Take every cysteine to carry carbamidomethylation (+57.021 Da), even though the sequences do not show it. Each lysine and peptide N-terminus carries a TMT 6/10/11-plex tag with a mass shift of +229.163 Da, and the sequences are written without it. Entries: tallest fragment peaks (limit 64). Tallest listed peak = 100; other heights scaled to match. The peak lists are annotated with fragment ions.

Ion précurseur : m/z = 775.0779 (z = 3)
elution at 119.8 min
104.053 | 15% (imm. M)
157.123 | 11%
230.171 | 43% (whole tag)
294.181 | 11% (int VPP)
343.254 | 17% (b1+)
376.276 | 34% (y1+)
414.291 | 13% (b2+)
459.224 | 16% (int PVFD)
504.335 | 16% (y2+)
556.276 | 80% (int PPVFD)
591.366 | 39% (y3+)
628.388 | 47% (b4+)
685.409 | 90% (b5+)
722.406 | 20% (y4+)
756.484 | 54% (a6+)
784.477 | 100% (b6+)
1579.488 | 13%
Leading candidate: IAVDGVPPVFDMMMSQK
Certainty: very high, 99%
Other candidates: -
Elemental formula: C98[13C]8H173N21[15N]2O28S3
Precursor error: -3.1 ppm
Explained intensity: 96%
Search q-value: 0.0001
From protein: Cathepsin D (ctsd, Q8AWD9)
Protein's organism: Danio rerio
Precursor neutral mass: 2322.212 Da
Order taken from the database: V3-D4, P7-M13

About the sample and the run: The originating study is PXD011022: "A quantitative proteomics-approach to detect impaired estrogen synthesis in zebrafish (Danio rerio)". Species sampled: Danio rerio. Conditions of this sample: material: liver; time: 21 days exposure. Cleaved with trypsin. The data come from Q Exactive.